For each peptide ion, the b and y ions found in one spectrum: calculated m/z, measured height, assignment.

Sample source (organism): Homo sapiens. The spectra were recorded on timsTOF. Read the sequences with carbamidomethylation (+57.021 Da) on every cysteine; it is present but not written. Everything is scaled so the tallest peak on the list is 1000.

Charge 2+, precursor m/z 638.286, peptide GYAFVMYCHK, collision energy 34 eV
[
    peak 221.092 547 [b2]
    peak 284.172 563 [y2]
    peak 292.129 532 [b3]
    peak 439.198 311 [b4]
    peak 444.202 616 [y3]
    peak 538.266 405 [b5]
    peak 607.266 1000 [y4]
    peak 669.307 300 [b6]
    peak 738.306 869 [y5]
    peak 837.375 842 [y6]
    peak 984.443 700 [y7]
    peak 1055.480 400 [y8]
]

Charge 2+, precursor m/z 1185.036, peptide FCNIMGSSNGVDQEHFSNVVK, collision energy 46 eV
[
    peak 422.149 353 [b3]
    peak 666.274 1000 [b5]
    peak 693.393 521 [y6]
    peak 830.452 227 [y7]
    peak 1358.670 798 [y12]
]

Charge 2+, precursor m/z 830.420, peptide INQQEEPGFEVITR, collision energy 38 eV
[
    peak 228.134 653 [b2]
    peak 276.167 319 [y2]
    peak 356.193 370 [b3]
    peak 389.251 775 [y3]
    peak 484.251 378 [b4]
    peak 488.319 378 [y4]
    peak 613.294 508 [b5]
    peak 617.362 287 [y5]
    peak 742.337 716 [b6]
    peak 764.430 209 [y6]
    peak 821.452 134 [y7]
    peak 896.411 646 [b8]
    peak 918.504 1000 [y8]
    peak 1043.479 445 [b9]
    peak 1047.547 114 [y9]
    peak 1172.522 201 [b10]
    peak 1176.589 197 [y10]
    peak 1271.590 240 [b11]
    peak 1304.648 114 [y11]
    peak 1384.674 181 [b12]
    peak 1432.707 280 [y12]
]

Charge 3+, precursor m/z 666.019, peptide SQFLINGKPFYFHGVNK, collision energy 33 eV
[
    peak 216.098 404 [b2]
    peak 363.166 170 [b3]
    peak 417.246 605 [y4]
    peak 476.250 486 [b4]
    peak 589.334 546 [b5]
    peak 648.343 491 [b11^2+]
    peak 701.373 275 [y6]
    peak 703.377 372 [b6]
    peak 760.399 206 [b7]
    peak 760.904 422 [y13^2+]
    peak 817.446 293 [y14^2+]
    peak 890.980 1000 [y15^2+]
    peak 1011.505 413 [y8]
    peak 1108.557 436 [y9]
    peak 1132.615 422 [b10]
    peak 1520.801 431 [y13]
]

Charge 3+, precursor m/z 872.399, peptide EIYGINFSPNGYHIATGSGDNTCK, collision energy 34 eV
[
    peak 243.134 664 [b2]
    peak 463.219 261 [b4]
    peak 576.303 296 [b5]
    peak 690.346 456 [b6]
    peak 740.828 1000 [y14^2+]
    peak 846.376 478 [y16^2+]
    peak 889.892 372 [y17^2+]
    peak 939.384 288 [y9]
    peak 1020.447 248 [y19^2+]
    peak 1105.500 341 [y21^2+]
    peak 1187.032 451 [y22^2+]
]

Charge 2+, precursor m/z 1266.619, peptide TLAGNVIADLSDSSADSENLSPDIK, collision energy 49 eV
[
    peak 260.197 247 [y2]
    peak 472.277 616 [y4]
    peak 556.309 211 [b6]
    peak 559.309 516 [y5]
    peak 669.393 295 [b7]
    peak 672.393 1000 [y6]
    peak 855.457 342 [b9]
    peak 1002.510 353 [y9]
    peak 1055.573 458 [b11]
    peak 1170.600 163 [b12]
    peak 1188.574 142 [y11]
    peak 1257.632 389 [b13]
    peak 1344.664 189 [b14]
    peak 1564.697 447 [y15]
    peak 1677.781 258 [y16]
]

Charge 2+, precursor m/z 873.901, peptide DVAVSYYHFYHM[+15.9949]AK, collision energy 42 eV
[
    peak 215.103 791 [b2]
    peak 286.140 1000 [b3]
    peak 385.208 473 [b4]
    peak 949.435 372 [y7]
    peak 1082.494 550 [b9]
]

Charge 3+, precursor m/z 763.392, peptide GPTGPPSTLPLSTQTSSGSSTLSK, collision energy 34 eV
[
    peak 256.129 617 [b3]
    peak 541.770 351 [y11^2+]
    peak 594.288 468 [b7]
    peak 622.341 314 [y6]
    peak 679.362 654 [y7]
    peak 695.336 702 [b8]
    peak 740.878 1000 [y15^2+]
    peak 766.394 287 [y8]
    peak 808.420 526 [b9]
    peak 853.426 468 [y9]
    peak 905.473 287 [b10]
    peak 954.474 144 [y10]
    peak 1018.557 250 [b11]
    peak 1082.532 415 [y11]
    peak 1105.589 356 [b12]
    peak 1183.580 165 [y12]
    peak 1206.636 580 [b13]
    peak 1270.612 192 [y13]
    peak 1334.695 154 [b14]
    peak 1383.696 197 [y14]
]